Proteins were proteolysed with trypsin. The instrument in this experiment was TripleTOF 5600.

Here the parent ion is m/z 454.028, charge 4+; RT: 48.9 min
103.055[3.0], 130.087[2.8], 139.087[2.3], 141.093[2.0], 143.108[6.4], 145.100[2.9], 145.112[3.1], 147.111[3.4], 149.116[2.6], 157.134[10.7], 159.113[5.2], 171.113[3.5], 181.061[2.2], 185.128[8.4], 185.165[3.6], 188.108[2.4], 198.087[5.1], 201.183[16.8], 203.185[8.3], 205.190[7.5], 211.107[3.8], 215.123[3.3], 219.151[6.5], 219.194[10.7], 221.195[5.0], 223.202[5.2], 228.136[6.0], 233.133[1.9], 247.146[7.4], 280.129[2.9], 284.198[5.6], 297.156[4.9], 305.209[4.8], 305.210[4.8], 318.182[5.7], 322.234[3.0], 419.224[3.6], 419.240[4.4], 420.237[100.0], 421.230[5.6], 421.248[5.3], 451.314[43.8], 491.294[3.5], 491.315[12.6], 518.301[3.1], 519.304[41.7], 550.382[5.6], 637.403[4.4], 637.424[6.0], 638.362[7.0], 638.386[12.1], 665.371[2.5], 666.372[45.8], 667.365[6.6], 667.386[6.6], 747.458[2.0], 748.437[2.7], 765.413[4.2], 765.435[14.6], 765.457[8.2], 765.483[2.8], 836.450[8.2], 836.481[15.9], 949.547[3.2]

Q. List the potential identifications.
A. (itraq8)-DVFVAIVQSVK(itraq8)
Confidence: confident

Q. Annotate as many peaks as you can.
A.
420.237	b1
666.372	b3
451.314	y1
519.304	b2
836.481	b5
765.435	b4
491.315	a2
638.386	a3
157.134	internal AI-CO
185.128	internal AI
637.424	y3
318.182	internal FVA
550.382	y2
305.210	cleaved tag
171.113	internal VA
949.547	b6
765.483	y4
748.437	y4-NH3
747.458	y4-H2O

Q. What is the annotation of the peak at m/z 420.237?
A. Identity of m/z 420.237: b1 - the first residue (D), charge 1+.

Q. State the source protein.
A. Annexin (ANXA6, A0ABI7Y8N5), residues 649 to 659.